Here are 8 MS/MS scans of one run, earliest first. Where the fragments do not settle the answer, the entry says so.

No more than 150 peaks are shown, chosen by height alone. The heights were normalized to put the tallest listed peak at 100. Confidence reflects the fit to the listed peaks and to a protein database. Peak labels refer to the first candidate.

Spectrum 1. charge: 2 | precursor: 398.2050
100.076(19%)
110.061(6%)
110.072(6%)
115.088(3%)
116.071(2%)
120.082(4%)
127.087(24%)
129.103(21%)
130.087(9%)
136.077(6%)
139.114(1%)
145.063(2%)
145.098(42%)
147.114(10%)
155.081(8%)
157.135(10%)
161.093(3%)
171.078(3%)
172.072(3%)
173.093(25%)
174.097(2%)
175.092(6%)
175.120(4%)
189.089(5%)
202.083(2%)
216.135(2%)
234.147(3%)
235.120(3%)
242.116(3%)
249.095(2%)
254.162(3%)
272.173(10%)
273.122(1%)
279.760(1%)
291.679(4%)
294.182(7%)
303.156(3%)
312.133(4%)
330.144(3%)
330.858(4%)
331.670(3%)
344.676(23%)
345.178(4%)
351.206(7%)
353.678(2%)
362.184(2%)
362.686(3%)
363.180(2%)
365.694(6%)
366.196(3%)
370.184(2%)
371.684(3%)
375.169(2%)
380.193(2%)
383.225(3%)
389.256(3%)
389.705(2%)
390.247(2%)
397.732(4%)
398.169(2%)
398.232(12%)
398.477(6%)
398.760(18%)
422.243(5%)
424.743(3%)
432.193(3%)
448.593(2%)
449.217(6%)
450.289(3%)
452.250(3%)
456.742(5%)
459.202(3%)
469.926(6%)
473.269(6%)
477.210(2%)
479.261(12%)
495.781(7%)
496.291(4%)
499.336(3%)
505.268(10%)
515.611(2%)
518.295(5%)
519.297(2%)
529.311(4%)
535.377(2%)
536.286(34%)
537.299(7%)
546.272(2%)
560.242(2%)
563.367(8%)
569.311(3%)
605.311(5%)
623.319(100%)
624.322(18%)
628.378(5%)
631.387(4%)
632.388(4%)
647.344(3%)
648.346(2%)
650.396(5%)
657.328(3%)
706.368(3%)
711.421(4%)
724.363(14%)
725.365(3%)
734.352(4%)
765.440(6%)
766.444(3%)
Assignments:
175.120  y1 +R
536.286  y4 +FDV
623.319  y5 +S
724.363  y6 +T
362.686  y6²⁺
173.093  b2 +AT
605.311  y5-H2O
303.156  y5-H2O²⁺
353.678  y6-H2O²⁺
155.081  b2-H2O
242.116  b3-H2O
145.098  a2
120.082  imm(F)
174.097  b2 iso1
624.322  y5 iso1
725.365  y6 iso1
Top hit: ATSFDVR (confidence 40%)
Observed mass: 794.395 Da

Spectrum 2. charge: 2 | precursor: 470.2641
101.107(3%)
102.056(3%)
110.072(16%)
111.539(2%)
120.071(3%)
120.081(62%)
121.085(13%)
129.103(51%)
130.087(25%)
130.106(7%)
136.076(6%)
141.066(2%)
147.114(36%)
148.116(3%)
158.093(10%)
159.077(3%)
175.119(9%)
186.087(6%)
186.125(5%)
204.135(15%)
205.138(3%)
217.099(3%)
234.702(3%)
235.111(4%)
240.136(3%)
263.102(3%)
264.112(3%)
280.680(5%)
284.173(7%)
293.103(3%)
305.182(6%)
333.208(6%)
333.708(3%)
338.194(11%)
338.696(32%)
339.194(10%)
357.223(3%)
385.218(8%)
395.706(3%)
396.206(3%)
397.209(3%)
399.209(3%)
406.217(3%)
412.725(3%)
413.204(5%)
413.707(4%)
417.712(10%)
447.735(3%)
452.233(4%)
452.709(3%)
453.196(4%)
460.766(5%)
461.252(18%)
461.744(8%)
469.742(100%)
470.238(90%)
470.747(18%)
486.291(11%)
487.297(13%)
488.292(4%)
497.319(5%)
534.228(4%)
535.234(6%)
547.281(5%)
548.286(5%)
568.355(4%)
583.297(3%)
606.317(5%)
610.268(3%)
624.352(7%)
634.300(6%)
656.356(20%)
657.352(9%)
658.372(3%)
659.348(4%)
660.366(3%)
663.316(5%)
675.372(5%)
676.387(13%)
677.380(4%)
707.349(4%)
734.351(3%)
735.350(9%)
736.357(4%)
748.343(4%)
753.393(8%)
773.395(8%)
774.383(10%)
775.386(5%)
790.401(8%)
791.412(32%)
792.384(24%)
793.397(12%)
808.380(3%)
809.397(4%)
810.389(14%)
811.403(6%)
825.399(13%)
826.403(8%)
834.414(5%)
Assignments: none
Top hit: not identified
Observed mass: 938.514 Da

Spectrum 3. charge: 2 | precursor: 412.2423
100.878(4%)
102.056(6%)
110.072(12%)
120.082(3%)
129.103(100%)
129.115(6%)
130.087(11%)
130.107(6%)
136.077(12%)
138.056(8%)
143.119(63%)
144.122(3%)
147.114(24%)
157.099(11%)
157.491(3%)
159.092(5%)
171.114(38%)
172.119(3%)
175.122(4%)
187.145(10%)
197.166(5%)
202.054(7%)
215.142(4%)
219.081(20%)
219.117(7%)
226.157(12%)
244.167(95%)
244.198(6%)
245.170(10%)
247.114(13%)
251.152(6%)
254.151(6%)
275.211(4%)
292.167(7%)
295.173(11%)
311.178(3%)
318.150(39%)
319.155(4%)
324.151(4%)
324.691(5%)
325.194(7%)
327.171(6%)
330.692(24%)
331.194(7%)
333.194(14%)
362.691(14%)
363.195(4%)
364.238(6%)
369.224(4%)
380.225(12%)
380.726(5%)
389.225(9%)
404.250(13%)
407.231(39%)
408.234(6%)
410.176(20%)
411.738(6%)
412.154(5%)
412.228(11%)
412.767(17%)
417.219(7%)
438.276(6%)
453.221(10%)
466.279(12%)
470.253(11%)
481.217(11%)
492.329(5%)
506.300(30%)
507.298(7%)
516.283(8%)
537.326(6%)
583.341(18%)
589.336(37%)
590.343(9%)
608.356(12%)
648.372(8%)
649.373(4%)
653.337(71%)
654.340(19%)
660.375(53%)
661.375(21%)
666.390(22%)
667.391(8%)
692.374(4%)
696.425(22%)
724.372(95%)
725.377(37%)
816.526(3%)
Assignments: none
Top hit: no confident match
Observed mass: 822.470 Da
Part of the spectrum fits: VAM(+15.99)VYPK (2+, m/z 412.22): y1 147.114, b2 171.114, y2 244.167, b3 318.150, y3 407.231, b4 417.219, y4 506.300, y5 653.337, y6 724.372

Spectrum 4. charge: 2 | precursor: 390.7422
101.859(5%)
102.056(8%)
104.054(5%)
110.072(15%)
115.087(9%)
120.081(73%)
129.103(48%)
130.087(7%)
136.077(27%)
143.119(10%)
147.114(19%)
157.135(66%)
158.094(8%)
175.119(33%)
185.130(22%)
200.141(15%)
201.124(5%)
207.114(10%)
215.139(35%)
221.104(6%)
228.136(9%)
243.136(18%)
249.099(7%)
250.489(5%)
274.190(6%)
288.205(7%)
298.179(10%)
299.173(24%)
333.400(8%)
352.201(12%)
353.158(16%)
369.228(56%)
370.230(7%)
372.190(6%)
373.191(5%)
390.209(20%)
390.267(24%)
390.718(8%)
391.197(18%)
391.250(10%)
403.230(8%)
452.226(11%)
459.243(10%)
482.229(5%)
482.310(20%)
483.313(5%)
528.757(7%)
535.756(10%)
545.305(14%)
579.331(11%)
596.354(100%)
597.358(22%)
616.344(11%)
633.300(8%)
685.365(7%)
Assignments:
175.119  y1 +R
369.228  y3 +PP
482.310  y4 +I
596.354  y5 +N
185.130  b2 +AI
299.173  b3 +N
158.094  y1-NH3
352.201  y3-NH3
579.331  y5-NH3
157.135  a2
200.141  IN-CO internal
228.136  IN internal
370.230  y3 iso1
483.313  y4 iso1
597.358  y5 iso1
Top hit: AINIPPR (confidence 60%)
Observed mass: 779.470 Da

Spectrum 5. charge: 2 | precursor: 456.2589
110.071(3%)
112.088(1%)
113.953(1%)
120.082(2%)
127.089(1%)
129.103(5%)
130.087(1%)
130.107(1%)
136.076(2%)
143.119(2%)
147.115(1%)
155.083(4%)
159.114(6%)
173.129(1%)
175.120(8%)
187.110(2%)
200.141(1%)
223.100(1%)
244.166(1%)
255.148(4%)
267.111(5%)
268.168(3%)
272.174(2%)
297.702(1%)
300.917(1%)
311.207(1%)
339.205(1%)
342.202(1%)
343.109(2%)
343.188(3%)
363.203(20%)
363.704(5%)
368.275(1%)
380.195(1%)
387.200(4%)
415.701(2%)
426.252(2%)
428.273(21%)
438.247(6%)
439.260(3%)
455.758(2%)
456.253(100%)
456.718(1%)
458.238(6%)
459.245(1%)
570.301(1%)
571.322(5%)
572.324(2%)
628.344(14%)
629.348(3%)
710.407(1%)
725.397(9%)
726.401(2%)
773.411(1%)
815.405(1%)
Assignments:
175.120  y1 +R
387.200  y3 +PD
458.238  y4 +A
571.322  y5 +L
628.344  y6 +G
725.397  y7 +P
363.203  y7²⁺
187.110  b2 +SV
159.114  a2
456.253  prec²⁺
127.089  PG-CO internal
155.083  PG internal
268.168  PGL internal
339.205  PGLA internal
112.088  imm(R-NH3)
363.704  y7²⁺ iso1
459.245  y4 iso1
572.324  y5 iso1
629.348  y6 iso1
726.401  y7 iso1
Top hit: SVPGLAPDR (confidence 90%)
Elemental formula: C39H66N12O13; Bond coverage: 6 of 8; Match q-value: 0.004; Observed mass: 910.503 Da

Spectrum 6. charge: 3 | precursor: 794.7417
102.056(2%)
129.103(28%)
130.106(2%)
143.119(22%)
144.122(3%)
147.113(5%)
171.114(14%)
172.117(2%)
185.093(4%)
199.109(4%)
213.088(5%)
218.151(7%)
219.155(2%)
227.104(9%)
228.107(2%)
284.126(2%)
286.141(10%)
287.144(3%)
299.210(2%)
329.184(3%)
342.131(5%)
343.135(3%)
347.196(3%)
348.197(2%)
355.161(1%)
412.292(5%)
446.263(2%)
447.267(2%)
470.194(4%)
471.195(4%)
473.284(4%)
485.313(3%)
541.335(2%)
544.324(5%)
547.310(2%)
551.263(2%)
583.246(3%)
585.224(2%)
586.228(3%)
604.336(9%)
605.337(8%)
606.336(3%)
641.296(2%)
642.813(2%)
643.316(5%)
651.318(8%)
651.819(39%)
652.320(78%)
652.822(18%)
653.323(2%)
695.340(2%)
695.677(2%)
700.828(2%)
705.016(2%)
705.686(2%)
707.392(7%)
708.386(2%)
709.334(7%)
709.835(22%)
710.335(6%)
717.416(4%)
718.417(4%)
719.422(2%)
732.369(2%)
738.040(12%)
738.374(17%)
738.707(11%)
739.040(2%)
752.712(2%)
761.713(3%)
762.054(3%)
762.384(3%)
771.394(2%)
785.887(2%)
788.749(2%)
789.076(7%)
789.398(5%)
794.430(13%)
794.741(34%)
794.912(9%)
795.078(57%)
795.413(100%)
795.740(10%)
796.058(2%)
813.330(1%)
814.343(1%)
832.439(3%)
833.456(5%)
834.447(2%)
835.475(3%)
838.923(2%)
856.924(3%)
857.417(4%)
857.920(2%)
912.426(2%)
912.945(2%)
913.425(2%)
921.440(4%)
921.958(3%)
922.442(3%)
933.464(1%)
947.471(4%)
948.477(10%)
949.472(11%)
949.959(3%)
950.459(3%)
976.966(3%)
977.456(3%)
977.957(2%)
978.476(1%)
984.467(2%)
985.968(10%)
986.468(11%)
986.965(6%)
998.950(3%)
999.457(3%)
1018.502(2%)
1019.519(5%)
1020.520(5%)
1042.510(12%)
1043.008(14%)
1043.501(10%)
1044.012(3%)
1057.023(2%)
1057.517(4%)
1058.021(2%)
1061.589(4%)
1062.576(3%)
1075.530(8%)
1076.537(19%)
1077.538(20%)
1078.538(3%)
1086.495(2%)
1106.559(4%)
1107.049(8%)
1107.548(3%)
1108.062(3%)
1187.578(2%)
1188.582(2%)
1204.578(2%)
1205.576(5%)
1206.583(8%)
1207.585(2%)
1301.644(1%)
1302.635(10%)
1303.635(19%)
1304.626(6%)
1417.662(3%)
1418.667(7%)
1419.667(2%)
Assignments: none
Top hit: no confident match
Observed mass: 2381.203 Da
Part of the spectrum fits: AVDPEGADDIGTVEAK (2+, m/z 793.89): y1 147.113, b2 171.114, y2 218.151, b3 286.141, y4 446.263, y5 547.310, y7 717.416, y8 832.439, y9 947.471, y10 1018.502, y11 1075.530

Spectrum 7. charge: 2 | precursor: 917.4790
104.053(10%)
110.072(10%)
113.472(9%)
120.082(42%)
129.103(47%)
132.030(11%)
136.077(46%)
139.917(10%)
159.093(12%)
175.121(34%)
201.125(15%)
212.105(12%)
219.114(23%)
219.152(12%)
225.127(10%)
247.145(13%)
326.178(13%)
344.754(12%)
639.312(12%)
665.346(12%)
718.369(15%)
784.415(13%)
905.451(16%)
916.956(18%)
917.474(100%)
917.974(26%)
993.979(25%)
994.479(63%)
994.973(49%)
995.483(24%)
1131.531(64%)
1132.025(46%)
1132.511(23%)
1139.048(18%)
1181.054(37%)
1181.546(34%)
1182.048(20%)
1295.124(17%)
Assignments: none
Top hit: unassigned
Observed mass: 1832.943 Da

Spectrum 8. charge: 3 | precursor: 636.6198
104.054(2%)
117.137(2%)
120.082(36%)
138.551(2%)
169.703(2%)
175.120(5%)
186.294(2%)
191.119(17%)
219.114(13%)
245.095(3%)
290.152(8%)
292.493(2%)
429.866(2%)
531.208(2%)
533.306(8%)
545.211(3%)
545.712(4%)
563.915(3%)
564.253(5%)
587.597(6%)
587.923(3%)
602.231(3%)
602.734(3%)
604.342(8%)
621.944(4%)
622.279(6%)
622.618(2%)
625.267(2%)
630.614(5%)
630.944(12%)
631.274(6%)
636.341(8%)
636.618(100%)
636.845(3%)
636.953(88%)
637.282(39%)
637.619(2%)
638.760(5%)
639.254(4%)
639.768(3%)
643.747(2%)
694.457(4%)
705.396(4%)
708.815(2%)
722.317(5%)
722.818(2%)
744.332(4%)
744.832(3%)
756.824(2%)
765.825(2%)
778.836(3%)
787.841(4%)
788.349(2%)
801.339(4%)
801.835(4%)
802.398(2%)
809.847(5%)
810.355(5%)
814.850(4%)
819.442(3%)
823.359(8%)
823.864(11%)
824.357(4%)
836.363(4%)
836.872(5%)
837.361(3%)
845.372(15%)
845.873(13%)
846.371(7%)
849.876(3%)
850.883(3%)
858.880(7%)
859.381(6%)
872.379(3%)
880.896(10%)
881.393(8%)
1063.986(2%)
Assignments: none
Top hit: unknown
Observed mass: 1906.838 Da

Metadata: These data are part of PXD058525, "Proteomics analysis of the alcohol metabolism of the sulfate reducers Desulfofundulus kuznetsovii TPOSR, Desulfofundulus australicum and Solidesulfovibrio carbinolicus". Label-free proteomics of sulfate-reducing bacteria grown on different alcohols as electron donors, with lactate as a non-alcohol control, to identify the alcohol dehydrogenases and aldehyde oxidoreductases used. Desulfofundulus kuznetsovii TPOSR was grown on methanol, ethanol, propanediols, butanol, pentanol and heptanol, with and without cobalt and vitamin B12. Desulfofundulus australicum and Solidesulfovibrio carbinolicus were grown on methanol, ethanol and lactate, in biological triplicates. Sample conditions: material: cells; genotype: wild type; treatment: electron donor: methanol; dose: 20 mM; medium: sulfate basal medium with cobalt and vitamin B12; time: mid-exponential phase. The proteins underwent trypsin digestion. Acquisition: HCD on Orbitrap Exploris 480.